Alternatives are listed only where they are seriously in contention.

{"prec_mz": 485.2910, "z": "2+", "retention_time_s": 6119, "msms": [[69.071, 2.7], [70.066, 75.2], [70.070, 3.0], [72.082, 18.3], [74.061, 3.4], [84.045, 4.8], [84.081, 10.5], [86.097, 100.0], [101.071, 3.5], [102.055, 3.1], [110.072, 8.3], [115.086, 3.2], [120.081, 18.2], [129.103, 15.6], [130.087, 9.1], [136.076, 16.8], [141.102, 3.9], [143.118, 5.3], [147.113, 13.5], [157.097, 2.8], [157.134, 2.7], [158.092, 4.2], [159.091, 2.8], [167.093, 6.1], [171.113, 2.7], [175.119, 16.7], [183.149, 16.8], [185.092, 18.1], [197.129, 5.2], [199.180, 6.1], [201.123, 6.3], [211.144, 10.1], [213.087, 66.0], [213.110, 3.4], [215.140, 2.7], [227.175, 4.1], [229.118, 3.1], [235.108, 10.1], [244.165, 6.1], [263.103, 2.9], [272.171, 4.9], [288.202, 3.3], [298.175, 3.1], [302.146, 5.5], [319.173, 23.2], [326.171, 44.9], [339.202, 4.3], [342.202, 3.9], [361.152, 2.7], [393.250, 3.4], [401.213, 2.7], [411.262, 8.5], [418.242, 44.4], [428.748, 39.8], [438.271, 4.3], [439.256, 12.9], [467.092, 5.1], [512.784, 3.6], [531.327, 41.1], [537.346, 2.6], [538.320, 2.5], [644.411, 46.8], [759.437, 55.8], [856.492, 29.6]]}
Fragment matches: 175.119 y1 +R, 319.173 y3 +GS, 418.242 y4 +V, 531.327 y5 +L, 644.411 y6 +L, 759.437 y7 +D, 856.492 y8 +P, 428.748 y8^2+, 211.144 b2 +IP, 326.171 b3 +D, 439.256 b4 +L, 158.092 y1-NH3, 302.146 y3-NH3, 401.213 y4-NH3, 183.149 a2, 298.175 a3, 411.262 a4, 129.103 internal VG-CO, 157.097 internal VG, 185.092 internal PD-CO, 199.180 internal LL-CO, 201.123 internal DL-CO, 213.087 internal PD, 227.175 internal LL, 229.118 internal DL, 342.202 internal DLL, 538.320 internal PDLLV, 70.066 imm. P, 72.082 imm. V, 86.097 imm. L/I
Top candidate: IPDLLVGSR
Estimated probability: 0.99
Mods: none
Mass error: +2.0 ppm
Matched intensity: 79%
Precursor neutral mass: 968.567 Da

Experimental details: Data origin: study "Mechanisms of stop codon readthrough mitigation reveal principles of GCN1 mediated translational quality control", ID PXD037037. Species listed for the study: Caenorhabditis elegans and Homo sapiens. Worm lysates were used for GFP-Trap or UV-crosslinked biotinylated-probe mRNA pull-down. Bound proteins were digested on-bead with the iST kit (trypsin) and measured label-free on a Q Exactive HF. Enzyme used for proteolysis: trypsin. These are HCD spectra acquired on Q Exactive HF.